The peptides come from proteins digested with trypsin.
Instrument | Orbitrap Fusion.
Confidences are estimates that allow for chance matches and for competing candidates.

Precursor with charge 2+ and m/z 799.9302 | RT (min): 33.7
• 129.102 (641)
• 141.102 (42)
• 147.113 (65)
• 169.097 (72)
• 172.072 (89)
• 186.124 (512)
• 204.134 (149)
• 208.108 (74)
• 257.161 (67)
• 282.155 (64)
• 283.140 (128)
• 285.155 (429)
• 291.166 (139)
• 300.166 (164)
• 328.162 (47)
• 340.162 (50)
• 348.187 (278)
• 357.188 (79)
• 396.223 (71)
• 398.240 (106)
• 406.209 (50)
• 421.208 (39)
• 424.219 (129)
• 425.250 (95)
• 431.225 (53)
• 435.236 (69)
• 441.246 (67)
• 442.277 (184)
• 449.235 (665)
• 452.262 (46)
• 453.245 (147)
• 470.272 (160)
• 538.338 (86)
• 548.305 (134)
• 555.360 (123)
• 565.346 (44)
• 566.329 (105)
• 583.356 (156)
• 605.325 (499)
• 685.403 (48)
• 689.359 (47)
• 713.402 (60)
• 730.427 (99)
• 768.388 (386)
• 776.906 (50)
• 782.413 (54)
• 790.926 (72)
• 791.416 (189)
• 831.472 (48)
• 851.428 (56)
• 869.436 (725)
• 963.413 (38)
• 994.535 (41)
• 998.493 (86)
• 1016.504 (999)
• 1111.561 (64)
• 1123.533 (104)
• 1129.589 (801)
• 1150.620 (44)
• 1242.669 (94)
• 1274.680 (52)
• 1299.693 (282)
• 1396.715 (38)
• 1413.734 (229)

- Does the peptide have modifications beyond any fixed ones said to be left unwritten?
  Modifications to report: none.

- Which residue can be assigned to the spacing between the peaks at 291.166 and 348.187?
  The observed gap, 57.021, agrees with the residue mass of glycine (G), 57.021.

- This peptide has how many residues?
  It has 16 residues.

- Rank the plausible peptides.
  GKNGLLFTYGVTGSGK (very strong, 99%)

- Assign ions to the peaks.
  y1 (147.113), y2 (204.134), y3 (291.166), y4 (348.187), y5 (449.235), y6 (548.305), y7 (605.325), y8 (768.388), y9 (869.436), y10 (1016.504), y11 (1129.589), y12 (1242.669), y13 (1299.693), y14 (1413.734), b2 (186.124), b3 (300.166), b4 (357.188), b5 (470.272), b6 (583.356), b7 (730.427), b8 (831.472), b9 (994.535), b11 (1150.620), y1-H2O (129.102), y5-H2O (431.225), y9-H2O (851.428), y10-H2O (998.493), y14-NH3 (1396.715), b2-NH3 (169.097), b3-H2O (282.155), b3-NH3 (283.140), b4-NH3 (340.162), b5-H2O (452.262), b5-NH3 (453.245), b6-H2O (565.346), b6-NH3 (566.329), b7-NH3 (713.402), b14-H2O++ (689.359), a5 (442.277), a6 (555.360), prec-H2O++ (790.926), prec-NH3++ (791.416), int NG (172.072), int NGL (285.155), int NGLL (398.240), int TYGV (421.208)

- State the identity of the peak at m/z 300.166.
  That peak, m/z 300.166, is b3: the first 3 residues (GKN), charge 1+.

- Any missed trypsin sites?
  1 left uncut: after K2.